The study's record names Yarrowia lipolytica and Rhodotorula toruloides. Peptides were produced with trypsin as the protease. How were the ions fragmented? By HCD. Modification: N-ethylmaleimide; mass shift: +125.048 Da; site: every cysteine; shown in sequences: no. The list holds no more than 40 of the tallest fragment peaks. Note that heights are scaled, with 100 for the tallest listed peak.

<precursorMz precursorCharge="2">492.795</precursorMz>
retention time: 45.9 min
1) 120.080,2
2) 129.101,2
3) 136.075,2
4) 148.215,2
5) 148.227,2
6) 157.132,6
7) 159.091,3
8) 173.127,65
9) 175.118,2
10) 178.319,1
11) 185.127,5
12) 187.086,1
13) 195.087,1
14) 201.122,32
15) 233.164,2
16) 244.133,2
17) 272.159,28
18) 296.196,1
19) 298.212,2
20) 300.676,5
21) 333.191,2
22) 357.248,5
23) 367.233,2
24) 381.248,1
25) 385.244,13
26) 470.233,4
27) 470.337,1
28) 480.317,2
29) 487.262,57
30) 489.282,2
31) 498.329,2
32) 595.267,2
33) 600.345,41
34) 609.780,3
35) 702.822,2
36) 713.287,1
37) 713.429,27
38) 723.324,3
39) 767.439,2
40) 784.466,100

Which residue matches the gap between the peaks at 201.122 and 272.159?
They sit 71.037 apart, and that matches alanine (A) (residue mass 71.037).

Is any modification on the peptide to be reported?
The answer is no.

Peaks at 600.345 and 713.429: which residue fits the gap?
Subtraction gives 113.084, which matches the residue mass of leucine or isoleucine (L/I) (113.084).

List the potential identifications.
TVAILPTNR
Confidence: high

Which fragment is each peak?
y7+ = 784.466, a2+ = 173.127, y4+ = 487.262, y5+ = 600.345, b2+ = 201.122, b3+ = 272.159, y6+ = 713.429, b4+ = 385.244, int AI-CO = 157.132, y5++ = 300.676, a4+ = 357.248, int AI = 185.127, y4-NH3+ = 470.233, b5-H2O+ = 480.317, b4-H2O+ = 367.233, y1+ = 175.118, y4++ = 244.133, int AIL = 298.212, y7-NH3+ = 767.439, b5+ = 498.329